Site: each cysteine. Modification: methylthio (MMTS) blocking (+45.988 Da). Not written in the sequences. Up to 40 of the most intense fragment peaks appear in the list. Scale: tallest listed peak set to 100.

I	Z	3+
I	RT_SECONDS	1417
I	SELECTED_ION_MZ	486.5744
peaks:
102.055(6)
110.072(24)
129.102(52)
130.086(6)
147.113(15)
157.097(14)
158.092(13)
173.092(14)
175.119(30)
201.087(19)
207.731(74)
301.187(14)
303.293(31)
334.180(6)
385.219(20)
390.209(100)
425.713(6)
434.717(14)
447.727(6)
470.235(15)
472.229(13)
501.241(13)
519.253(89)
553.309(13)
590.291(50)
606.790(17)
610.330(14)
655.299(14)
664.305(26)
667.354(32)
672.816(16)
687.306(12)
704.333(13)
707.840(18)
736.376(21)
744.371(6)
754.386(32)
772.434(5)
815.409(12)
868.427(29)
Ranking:
#1 LDRPAGGSNAESQR 0.90
Elemental formula: C57H96N22O23; Calculated mass: 1456.7019 Da; Precursor mass error: -0.3 ppm; Backbone bonds with an ion: 10 of 13; Order not shown by the fragments: D2-R3, P4-A5, S12-Q13
Marked peaks: [(102.055, "immonium E"), (158.092, "y1-NH3"), (173.092, "AE-CO internal"), (175.119, "y1"), (201.087, "AE internal"), (334.180, "b7^2+"), (385.219, "b3"), (390.209, "y3"), (425.713, "b9-H2O^2+"), (434.717, "b9^2+"), (470.235, "b10^2+"), (501.241, "y4-H2O"), (519.253, "y4"), (553.309, "b5"), (590.291, "y5"), (606.790, "y12-NH3^2+"), (610.330, "b6"), (664.305, "y13-NH3^2+"), (667.354, "b7"), (672.816, "y13^2+"), (687.306, "y6-NH3"), (704.333, "y6"), (736.376, "b8-H2O"), (754.386, "b8"), (868.427, "b9")]

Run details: The sample was taken from Mus musculus. Anti-FLAG M2 co-immunoprecipitation from nuclear extracts of Tbl1x-3xFlag trophoblast stem cells; on-bead trypsin/LysC digestion; nano RSLC coupled to Orbitrap Fusion Lumos or Q Exactive HF. The sample: strain: TSGFP trophoblast stem cell line; material: trophoblast stem cells; genotype: Tbl1x-3xFlag overexpression; treatment: PD0325901; dose: 3 µM; extract: anti-FLAG co-immunoprecipitation of nuclear extract, on-bead digest; method: Q Exactive HF. enzyme=trypsin. Method used for fragmentation: HCD.